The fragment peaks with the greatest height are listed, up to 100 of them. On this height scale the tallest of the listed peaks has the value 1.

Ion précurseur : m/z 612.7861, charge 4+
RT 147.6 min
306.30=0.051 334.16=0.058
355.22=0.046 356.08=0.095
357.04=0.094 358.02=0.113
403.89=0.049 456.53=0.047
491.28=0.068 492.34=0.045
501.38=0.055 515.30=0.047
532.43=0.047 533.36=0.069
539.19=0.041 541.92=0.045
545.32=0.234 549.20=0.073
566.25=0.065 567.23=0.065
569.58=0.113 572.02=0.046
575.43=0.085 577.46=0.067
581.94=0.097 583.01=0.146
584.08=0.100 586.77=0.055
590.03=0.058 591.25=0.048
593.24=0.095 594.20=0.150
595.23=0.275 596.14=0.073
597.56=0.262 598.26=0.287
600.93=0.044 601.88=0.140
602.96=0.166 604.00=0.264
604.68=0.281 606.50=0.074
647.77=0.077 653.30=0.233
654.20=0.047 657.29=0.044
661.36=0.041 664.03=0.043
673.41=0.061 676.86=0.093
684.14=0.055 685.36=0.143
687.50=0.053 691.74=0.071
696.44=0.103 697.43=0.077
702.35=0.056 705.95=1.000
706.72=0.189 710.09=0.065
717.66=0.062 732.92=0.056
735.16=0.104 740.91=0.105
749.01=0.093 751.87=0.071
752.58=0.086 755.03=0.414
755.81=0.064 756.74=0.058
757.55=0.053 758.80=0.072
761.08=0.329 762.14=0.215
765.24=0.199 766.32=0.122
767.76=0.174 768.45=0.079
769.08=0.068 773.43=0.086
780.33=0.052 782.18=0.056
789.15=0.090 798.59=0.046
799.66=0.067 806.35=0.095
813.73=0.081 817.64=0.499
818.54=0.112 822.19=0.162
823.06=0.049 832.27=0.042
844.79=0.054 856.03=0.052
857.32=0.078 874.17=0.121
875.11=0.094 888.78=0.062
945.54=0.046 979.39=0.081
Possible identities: {"WFSAPLLLEASEFLAEDSQEK with a calcium ion in place of two protons (+37.947 Da) (unlocalised)": "probable, 90%"}
Observed mass: 2447.115 Da
Ion assignments: 334.16: b2; 491.28: y4; 598.26: y10 2+; 702.35: b6; 735.16: y6; 761.08: y13 2+; 806.35: y7; 817.64: y14 2+; 822.19: b14 2+; 874.17: y15 2+; 979.39: b17 2+ or y17 2+

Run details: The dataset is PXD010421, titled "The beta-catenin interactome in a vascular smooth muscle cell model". Biological source: Rattus norvegicus. Sample details: strain: A10 (ATCC CRL-1476); material: aortic vascular smooth muscle cells; medium: high glucose DMEM with 10% fetal bovine serum; treatment: rabbit serum control pull-down; extract: immunoprecipitate eluate. The peptides result from digestion with trypsin. Acquired on LTQ Orbitrap Elite with CID. Expect fragment mass errors of up to 0.5 m/z.